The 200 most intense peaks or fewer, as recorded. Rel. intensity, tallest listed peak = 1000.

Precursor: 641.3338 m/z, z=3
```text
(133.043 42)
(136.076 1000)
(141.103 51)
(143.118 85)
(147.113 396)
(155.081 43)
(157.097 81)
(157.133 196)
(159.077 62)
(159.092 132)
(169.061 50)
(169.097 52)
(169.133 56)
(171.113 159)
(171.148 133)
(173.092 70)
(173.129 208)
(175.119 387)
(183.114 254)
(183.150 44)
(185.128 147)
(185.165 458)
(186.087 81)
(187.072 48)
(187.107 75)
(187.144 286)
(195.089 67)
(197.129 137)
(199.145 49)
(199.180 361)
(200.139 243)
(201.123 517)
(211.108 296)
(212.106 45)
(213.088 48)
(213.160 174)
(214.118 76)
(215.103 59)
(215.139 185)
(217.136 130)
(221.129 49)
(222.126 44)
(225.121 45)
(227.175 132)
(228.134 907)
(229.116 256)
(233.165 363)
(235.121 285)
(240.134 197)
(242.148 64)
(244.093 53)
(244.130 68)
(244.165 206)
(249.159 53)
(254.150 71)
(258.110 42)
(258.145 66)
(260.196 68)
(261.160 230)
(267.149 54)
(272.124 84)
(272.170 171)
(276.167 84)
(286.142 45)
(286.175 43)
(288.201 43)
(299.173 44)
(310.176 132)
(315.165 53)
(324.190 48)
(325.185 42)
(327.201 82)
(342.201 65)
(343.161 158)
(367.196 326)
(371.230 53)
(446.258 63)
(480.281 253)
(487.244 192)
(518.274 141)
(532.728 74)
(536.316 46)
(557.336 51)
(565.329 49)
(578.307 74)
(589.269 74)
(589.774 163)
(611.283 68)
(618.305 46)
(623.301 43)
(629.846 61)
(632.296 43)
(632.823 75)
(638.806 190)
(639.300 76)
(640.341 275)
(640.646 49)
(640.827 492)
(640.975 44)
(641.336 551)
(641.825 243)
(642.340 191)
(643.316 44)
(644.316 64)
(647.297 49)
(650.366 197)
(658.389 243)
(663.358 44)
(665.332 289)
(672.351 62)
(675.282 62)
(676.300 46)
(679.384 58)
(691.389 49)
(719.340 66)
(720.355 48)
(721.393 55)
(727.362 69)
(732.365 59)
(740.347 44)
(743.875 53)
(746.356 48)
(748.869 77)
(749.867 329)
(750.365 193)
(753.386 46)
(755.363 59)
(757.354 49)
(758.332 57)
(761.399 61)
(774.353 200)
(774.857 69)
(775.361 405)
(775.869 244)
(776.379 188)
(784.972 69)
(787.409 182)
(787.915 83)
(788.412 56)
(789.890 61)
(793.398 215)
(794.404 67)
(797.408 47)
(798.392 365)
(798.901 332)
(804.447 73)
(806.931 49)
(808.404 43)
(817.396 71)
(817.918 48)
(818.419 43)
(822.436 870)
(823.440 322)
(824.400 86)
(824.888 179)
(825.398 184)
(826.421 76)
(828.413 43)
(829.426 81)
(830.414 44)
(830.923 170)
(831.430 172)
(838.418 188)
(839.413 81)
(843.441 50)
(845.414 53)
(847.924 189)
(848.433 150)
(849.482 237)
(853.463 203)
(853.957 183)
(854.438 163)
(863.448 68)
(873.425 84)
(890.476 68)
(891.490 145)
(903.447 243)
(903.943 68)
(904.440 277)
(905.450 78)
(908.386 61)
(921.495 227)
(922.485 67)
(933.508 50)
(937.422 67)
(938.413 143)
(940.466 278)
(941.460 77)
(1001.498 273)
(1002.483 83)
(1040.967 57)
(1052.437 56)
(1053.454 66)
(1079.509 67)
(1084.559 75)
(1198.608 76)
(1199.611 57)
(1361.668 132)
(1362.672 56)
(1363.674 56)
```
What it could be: {"VQVPHYNYVGDAVLGYK": 0.99}
Modified residues: none
Elemental formula: C90H132N22O25
Calculated monoisotopic mass: 1920.9734 Da
Mass error: +3.2 ppm
Backbone bonds with an ion: 12 of 16
Measured neutral mass: 1920.980 Da
Order taken from the database: V1-Q2, G10-V13
Peaks accounted for: 136.076 imm Y, 147.113 y1, 200.139 a2, 211.108 b2-NH3, 228.134 b2, 244.093 int(GDA), 272.124 int(VGD), 310.176 y2, 325.185 int(QVP), 327.201 b3, 343.161 int(VGDA), 367.196 y3, 480.281 y4, 675.282 int(PHYNY), 749.867 y13(2+), 750.365 y13(2+) isotope, 774.353 int(PHYNYV), 789.890 y14-NH3(2+), 798.392 y14(2+), 798.901 y14(2+) isotope, 822.436 y8, 823.440 y8 isotope, 838.418 b7, 847.924 y15(2+), 903.447 y16-NH3(2+), 903.943 y16-NH3(2+) isotope, 921.495 y9, 1084.559 y10, 1198.608 y11, 1199.611 y11 isotope, 1361.668 y12, 1362.672 y12 isotope, 1363.674 y12 2nd isotope

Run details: Proteins were proteolysed with trypsin.